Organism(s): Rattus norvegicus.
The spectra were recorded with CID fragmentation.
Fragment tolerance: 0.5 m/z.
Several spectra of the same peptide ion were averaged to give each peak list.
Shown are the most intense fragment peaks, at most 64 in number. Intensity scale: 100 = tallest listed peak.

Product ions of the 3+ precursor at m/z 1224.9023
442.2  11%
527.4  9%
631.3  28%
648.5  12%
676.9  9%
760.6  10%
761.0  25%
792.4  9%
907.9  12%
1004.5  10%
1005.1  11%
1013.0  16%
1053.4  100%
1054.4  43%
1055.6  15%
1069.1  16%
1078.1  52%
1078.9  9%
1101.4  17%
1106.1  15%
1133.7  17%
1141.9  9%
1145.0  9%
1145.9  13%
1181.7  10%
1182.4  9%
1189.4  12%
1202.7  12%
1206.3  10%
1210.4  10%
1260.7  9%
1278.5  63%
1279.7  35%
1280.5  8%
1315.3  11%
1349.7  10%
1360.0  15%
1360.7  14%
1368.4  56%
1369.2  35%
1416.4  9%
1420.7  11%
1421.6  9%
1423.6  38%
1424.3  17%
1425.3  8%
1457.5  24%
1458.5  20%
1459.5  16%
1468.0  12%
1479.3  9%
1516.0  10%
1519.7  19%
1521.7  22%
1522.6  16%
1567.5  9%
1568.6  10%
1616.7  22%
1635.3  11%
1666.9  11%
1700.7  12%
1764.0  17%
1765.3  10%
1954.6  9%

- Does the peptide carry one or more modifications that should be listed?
  Yes, the peptide carries cyclisation to pyroglutamate on E1.

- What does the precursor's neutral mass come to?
  By the relation M = (m/z − 1.00728) × 3, M is 3671.685 Da.

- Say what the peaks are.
  y5 = 631.3, y9 = 1053.4, y9^2+ = 527.4, y10 +K = 1181.7, y11 +P = 1278.5, y12 +A = 1349.7, y13 +A = 1420.7, y14 +V = 1519.7, y18^2+ = 1004.5, y19^2+ +E = 1069.1, y20^2+ +E = 1133.7, y24^2+ = 1368.4, y26^2+ +AQ = 1468.0, y28^2+ +VT = 1567.5, y30^2+ +TP = 1666.9, b4 = 442.2, b27^2+ = 1457.5, b28^2+ +E = 1521.7, b32^2+ = 1764.0, b8-H2O = 792.4, y25-NH3^2+ or y25-H2O^2+ = 1423.6, y15-H2O or y29^2+ = 1616.7, y9 iso1 = 1054.4, y11 iso1 = 1279.7, y13 iso1 = 1421.6

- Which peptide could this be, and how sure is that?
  {"E[Glu->pyro-Glu]TQTPVTAQPKEDEEEEDDVAAPKPPVEPEEEK": 0.99}